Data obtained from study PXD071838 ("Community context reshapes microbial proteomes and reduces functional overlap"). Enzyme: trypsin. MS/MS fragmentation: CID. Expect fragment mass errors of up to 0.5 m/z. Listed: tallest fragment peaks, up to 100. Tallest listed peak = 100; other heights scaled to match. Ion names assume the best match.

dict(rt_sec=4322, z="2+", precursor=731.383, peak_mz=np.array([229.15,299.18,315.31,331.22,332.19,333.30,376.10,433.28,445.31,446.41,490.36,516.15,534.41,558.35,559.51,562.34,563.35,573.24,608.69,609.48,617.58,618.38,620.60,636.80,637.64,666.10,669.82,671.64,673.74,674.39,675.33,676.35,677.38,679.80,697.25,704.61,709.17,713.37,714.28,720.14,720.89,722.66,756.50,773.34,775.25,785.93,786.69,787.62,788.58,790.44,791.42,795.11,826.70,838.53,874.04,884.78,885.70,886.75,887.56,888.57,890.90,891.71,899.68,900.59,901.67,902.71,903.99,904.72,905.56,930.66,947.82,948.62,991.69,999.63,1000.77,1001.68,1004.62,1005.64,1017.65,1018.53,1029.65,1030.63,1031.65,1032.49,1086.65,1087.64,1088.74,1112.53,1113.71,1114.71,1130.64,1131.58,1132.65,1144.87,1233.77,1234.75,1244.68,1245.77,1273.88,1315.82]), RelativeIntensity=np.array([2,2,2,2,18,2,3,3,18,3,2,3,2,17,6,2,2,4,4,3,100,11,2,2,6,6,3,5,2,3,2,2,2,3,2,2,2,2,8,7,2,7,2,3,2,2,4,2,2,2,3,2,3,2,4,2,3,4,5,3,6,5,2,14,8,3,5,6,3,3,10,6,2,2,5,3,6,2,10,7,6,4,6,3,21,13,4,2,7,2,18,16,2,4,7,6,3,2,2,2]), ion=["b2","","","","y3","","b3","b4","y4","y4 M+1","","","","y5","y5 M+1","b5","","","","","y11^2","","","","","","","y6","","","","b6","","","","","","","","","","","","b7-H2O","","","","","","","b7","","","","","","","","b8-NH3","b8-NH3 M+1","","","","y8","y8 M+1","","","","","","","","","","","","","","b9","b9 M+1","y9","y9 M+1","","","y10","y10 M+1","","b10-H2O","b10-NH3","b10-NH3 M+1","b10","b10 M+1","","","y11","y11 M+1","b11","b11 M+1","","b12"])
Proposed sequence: DIFGENDILINAK 0.99
Calculated mass: 1460.7511 Da | Share of listed intensity explained: 60% | Cleavages seen: 11 of 12 | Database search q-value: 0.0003 | Source protein: Triosephosphate isomerase (tpiA, A0A1M6EEZ5) | Taxon: Butyrivibrio fibrisolvens | Measured neutral mass: 1460.751 Da | Residues whose order the peaks leave open: D1-I2